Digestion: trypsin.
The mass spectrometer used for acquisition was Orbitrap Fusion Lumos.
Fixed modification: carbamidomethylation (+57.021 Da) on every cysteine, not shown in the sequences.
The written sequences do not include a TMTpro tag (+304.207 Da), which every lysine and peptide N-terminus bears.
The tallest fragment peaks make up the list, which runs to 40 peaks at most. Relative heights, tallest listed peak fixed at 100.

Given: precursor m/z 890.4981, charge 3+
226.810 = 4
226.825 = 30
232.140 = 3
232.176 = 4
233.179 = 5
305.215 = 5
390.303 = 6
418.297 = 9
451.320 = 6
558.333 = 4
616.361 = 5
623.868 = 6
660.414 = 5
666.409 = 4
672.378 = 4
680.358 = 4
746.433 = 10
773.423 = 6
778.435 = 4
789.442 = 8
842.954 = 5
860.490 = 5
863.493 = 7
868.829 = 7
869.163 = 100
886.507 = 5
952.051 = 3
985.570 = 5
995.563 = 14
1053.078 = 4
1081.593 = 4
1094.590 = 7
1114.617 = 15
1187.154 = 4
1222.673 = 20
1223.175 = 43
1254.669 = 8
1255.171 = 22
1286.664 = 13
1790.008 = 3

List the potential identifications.
LM[Oxidation]DSIAKGDEVLTNGGLVGR (prob. 99%)

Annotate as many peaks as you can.
p-64^3 869.163; y11 1114.617; y17^2 995.563; y13 1286.664; b1 418.297; y8 773.423; a1 390.303; b10^2 842.954; b3-64 616.361; y10 985.570; y9 886.507; cleaved tag 305.215; b3 680.358; y18^2 1053.078; b9^2 778.435; y7 672.378; y6 558.333; y16^2 952.051; y2 232.140; y15 1790.008

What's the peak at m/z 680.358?
For m/z 680.358, the assignment is b3: the first 3 residues (LMD), charge 1+.

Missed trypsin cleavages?
Count: 1. Location: after K7.

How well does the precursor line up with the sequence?
Against the calculated m/z of 890.4978, the error is +0.4 ppm.